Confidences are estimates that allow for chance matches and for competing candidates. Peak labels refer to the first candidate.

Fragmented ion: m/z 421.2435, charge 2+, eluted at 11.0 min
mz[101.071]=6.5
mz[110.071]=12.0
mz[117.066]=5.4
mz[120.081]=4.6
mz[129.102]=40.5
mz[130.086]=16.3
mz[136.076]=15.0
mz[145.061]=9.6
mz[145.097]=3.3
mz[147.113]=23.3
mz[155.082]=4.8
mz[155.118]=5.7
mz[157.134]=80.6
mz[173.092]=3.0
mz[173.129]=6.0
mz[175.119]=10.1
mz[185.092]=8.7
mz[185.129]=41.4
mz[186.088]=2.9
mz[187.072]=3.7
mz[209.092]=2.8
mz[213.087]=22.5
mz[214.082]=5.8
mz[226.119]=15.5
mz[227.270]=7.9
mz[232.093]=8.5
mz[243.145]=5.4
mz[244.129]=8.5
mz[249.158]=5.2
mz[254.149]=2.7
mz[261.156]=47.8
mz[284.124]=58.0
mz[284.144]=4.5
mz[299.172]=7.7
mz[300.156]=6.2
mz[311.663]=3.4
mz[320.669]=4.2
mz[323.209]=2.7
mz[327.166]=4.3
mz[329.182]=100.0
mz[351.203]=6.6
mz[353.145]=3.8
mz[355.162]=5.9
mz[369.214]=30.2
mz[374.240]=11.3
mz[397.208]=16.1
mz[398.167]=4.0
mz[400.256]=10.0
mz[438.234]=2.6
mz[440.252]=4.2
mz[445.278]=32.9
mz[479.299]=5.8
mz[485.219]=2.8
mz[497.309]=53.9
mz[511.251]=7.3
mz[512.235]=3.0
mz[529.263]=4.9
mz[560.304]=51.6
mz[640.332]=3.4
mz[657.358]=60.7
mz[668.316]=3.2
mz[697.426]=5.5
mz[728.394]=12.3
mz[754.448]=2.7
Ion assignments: y1 147.113, y2 261.156, y3 374.240, y4 445.278, y5 560.304, y6 657.358, y6++ 329.182, y7 728.394, b2 185.129, b4 397.208, y1-H2O 129.102, y1-NH3 130.086, y2-H2O 243.145, y2-NH3 244.129, y6-NH3 640.332, y6-NH3++ 320.669, a2 157.134, a4 369.214, internal PD-CO 185.092, internal DA 187.072, internal PD 213.087, internal APD 284.124, internal AIN 299.172, internal DAI 300.156, internal APDA 355.162, internal PDAIN 511.251
Peptide matches:
  IAPDAINK, probability 0.99
Molecular formula: C37H64N10O12; Mass error: +2.3 ppm; Cleavages seen: 7 of 7; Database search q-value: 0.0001

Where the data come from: Peptides were generated by digestion with trypsin. Tandem mass spectra were obtained by HCD.